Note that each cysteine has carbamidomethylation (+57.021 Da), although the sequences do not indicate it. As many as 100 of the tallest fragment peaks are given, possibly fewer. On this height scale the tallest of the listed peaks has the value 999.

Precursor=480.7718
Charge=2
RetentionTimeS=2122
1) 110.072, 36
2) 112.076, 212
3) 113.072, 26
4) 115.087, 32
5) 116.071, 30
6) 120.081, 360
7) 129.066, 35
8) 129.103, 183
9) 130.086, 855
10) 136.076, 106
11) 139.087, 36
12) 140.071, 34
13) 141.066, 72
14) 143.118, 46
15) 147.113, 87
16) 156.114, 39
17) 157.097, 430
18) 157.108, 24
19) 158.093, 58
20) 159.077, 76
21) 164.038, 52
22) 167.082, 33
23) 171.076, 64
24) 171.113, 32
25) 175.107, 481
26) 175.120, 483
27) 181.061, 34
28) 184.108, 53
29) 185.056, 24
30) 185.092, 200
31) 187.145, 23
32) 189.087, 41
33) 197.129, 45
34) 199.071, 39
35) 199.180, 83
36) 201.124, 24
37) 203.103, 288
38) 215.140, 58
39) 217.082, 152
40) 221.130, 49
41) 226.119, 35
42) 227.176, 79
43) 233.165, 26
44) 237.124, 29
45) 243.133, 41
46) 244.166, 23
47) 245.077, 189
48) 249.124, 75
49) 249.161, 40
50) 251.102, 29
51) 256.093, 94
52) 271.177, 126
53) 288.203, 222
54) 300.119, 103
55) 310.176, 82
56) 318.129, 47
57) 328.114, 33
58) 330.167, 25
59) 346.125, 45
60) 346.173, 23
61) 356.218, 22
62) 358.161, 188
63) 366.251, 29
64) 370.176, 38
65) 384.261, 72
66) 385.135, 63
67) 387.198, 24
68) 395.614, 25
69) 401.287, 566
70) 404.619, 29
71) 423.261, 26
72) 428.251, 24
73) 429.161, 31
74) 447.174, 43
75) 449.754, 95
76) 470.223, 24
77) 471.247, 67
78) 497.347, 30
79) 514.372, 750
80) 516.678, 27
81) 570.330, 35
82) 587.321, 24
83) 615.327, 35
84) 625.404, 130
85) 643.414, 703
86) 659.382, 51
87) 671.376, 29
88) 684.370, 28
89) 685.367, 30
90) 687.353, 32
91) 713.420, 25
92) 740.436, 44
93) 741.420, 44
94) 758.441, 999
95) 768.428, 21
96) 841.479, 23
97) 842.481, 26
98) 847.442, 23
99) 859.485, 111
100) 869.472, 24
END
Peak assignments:
175.120  y1 +R
288.203  y2 +I
401.287  y3 +L
514.372  y4 +I
643.414  y5 +E
758.441  y6 +D
859.485  y7 +T
203.103  b2 +TT
318.129  b3 +D
447.174  b4 +E
157.108  y1-H2O
158.093  y1-NH3
271.177  y2-NH3
384.261  y3-NH3
497.347  y4-NH3
625.404  y5-H2O
740.436  y6-H2O
741.420  y6-NH3
841.479  y7-H2O
185.092  b2-H2O
300.119  b3-H2O
429.161  b4-H2O
175.107  a2
189.087  internal TD-CO
199.071  internal TD-H2O
199.180  internal IL-CO
215.140  internal EI-CO
217.082  internal TD
227.176  internal IL
243.133  internal EI
245.077  internal DE
328.114  internal TDE-H2O
346.125  internal TDE
356.218  internal EIL
358.161  internal DEI
471.247  internal DEIL
What it could be:
1. TTDEILIR [99%]
Mods: none; Calculated monoisotopic mass: 959.5288 Da; Intensity explained: 60%; Bond coverage: 7 of 7; From protein: Glutaryl-CoA dehydrogenase, mitochondrial (GCDH, Q92947); Protein positions: 61-68; Observed mass: 959.529 Da; Residues whose order the peaks leave open: none

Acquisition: Species sampled: Homo sapiens. Fragmentation: HCD.